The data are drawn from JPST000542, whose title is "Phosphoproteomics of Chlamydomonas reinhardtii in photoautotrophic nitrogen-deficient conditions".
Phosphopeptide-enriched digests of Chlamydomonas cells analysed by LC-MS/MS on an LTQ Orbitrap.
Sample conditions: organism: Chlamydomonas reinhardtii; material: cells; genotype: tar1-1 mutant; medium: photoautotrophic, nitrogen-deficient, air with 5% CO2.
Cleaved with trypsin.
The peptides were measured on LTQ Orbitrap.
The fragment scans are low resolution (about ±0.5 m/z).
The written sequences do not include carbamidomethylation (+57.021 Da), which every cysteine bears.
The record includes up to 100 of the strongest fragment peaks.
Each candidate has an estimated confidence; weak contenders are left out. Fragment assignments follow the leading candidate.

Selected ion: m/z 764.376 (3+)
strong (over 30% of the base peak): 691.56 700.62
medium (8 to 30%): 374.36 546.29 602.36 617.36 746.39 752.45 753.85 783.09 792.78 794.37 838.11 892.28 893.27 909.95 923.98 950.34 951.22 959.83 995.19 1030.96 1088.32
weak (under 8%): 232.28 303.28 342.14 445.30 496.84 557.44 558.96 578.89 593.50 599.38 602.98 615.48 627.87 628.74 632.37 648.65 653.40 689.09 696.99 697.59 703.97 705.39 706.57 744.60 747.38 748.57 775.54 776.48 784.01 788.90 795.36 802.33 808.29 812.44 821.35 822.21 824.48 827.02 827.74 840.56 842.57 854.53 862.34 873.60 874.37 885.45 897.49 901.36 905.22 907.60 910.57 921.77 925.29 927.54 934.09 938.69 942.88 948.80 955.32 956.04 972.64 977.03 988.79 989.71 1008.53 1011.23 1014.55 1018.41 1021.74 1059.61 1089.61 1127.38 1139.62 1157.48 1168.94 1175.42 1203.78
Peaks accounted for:
| m/z | ion |
|---|---|
| 232.28 | y2 |
| 303.28 | y3 |
| 374.36 | y4 |
| 445.30 | y5 |
| 546.29 | y6 |
| 602.36 | y13(2+) |
| 617.36 | y7 |
| 691.56 | y15-H2O(2+) |
| 700.62 | y15(2+) |
| 753.85 | b16-H3PO4(2+) |
| 792.78 | y17(2+) |
| 794.37 | b9-H3PO4 |
| 795.36 | b9-H3PO4 13C |
| 821.35 | b8 |
| 838.11 | b17(2+) |
| 892.28 | b9 |
| 893.27 | b9 13C |
| 923.98 | b19(2+) |
| 959.83 | b20(2+) |
| 995.19 | b21(2+) |
| 1030.96 | b22(2+) |
| 1088.32 | b11 or y23(2+) |
| 1175.42 | b12 |
Proposed peptide: DLS(ph)PAGSLAPVSPLM(ox)AAATAAAGR
Estimated confidence: 70%
Alternative assignments: DLSPAGS(ph)LAPVSPLM(ox)AAATAAAGR (25%)
Neutral mass: 2290.106 Da